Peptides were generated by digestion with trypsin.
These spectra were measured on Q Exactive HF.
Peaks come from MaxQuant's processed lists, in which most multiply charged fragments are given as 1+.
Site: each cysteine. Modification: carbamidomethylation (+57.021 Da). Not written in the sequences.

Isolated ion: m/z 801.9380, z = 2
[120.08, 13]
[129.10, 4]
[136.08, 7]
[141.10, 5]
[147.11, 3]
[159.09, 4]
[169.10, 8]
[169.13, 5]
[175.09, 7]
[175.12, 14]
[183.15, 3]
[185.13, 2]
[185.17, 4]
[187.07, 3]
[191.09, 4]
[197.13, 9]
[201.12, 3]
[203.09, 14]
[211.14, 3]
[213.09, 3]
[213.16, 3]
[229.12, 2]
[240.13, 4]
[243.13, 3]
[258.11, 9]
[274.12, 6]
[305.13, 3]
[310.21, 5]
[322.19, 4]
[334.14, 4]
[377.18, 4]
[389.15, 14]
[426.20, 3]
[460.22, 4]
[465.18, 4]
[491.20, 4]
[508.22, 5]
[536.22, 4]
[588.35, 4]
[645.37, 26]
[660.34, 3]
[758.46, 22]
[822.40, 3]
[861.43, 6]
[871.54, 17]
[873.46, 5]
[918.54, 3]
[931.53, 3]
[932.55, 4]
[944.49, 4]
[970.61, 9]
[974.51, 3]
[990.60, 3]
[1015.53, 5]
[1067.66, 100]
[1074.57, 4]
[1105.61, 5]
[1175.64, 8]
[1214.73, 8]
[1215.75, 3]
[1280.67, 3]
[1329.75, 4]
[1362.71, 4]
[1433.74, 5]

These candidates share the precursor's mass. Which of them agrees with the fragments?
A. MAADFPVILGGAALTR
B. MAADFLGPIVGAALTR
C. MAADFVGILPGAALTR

Choice A (MAADFPVILGGAALTR). Count the b and y ions that match: 14 for A, 10 for B and 10 for C.

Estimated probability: 0.99
Peak annotations: 120.08 (F immonium), 169.13 (int PV-CO), 175.09 (a2), 175.12 (y1), 185.13 (int AL), 185.17 (int VI-CO), 187.07 (int AD), 197.13 (int PV), 203.09 (b2), 213.16 (int VI), 258.11 (int AAD), 274.12 (b3), 310.21 (int PVI), 334.14 (int ADF), 389.15 (b4), 508.22 (a5), 536.22 (b5), 588.35 (y6), 645.37 (y7), 758.46 (y8), 871.54 (y9), 970.61 (y10), 1015.53 (b10), 1067.66 (y11), 1214.73 (y12), 1329.75 (y13)